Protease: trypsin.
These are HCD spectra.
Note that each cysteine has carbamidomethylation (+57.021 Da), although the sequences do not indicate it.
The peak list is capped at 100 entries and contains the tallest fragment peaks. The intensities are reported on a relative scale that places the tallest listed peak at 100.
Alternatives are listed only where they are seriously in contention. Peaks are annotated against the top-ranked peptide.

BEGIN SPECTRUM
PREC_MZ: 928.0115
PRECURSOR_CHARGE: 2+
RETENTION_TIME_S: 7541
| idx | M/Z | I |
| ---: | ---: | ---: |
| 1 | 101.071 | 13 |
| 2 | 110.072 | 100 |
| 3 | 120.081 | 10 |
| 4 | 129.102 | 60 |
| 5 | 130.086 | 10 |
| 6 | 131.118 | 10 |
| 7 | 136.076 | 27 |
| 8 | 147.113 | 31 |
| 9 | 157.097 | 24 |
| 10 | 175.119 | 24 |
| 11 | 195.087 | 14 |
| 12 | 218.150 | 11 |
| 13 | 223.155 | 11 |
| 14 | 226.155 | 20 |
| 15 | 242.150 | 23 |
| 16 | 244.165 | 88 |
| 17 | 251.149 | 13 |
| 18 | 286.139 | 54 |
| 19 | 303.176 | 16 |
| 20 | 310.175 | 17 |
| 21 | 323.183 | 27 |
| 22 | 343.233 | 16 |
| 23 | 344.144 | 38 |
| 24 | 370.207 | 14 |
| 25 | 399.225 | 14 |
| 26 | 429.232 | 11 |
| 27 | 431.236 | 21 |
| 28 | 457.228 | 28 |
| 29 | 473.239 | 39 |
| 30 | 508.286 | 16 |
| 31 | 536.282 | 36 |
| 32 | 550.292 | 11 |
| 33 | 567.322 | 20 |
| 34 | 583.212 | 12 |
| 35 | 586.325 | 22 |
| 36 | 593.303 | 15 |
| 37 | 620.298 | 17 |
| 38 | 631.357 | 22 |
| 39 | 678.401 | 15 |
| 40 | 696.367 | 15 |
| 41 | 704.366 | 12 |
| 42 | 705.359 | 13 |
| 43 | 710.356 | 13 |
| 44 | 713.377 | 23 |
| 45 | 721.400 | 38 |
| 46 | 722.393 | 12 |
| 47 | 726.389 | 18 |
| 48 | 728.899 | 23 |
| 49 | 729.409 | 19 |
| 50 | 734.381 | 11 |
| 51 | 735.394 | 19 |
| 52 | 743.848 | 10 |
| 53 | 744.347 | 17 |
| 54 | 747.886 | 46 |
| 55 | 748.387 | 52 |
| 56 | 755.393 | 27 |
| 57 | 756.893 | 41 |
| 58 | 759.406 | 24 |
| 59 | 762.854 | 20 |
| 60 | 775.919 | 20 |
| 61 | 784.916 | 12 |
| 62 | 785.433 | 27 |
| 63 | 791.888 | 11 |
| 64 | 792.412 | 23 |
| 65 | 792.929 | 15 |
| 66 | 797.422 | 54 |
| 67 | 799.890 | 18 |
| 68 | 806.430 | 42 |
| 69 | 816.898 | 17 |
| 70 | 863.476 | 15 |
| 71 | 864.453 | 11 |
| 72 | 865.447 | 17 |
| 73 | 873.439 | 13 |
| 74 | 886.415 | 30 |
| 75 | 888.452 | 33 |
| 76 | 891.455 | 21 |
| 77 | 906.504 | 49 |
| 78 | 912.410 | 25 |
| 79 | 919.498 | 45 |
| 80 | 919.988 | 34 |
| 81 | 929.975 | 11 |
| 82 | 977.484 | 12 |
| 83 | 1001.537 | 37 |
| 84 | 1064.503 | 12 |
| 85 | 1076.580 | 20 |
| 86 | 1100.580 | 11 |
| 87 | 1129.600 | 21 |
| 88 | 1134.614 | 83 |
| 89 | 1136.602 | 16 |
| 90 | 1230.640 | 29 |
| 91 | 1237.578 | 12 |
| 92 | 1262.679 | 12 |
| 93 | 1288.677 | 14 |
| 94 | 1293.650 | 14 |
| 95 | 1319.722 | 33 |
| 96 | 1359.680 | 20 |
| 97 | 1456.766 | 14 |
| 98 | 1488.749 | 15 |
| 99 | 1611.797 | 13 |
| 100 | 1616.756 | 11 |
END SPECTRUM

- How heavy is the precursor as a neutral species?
  First m/z − 1.00728, then × 2: 1854.008 Da.

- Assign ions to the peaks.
  110.072 (immonium H), 129.102 (a1), 130.086 (y1-NH3), 147.113 (y1), 157.097 (b1), 195.087 (internal-HG), 223.155 (internal-LH-CO), 226.155 (y2-H2O), 244.165 (y2), 251.149 (internal-LH), 286.139 (b2), 323.183 (internal-HGK), 343.233 (y3), 399.225 (b3), 508.286 (a4), 536.282 (b4), 550.292 (y5-NH3), 567.322 (y5), 593.303 (b5), 696.367 (y6), 704.366 (b6-NH3), 705.359 (internal-PIEVEH), 713.377 (b12^2+), 721.400 (b6), 728.899 (y13^2+), 747.886 (b13-H2O^2+), 748.387 (b13-NH3^2+), 756.893 (b13^2+), 785.433 (y14^2+), 797.422 (b14-H2O^2+), 806.430 (b14^2+), 919.498 (precursor-NH3^2+), 1134.614 (y10), 1288.677 (b11), 1319.722 (y12)

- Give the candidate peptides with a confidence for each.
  {"(+43.01)-IELHGKPIEVEHSVPK": "very high"}

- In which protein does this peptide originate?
  Insulin-like growth factor 2 mRNA-binding protein 3 (IGF2BP3, O00425), residues 61 to 76.

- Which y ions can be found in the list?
  y1, y2, y3, y5, y6, y10, y12, y13 and y14.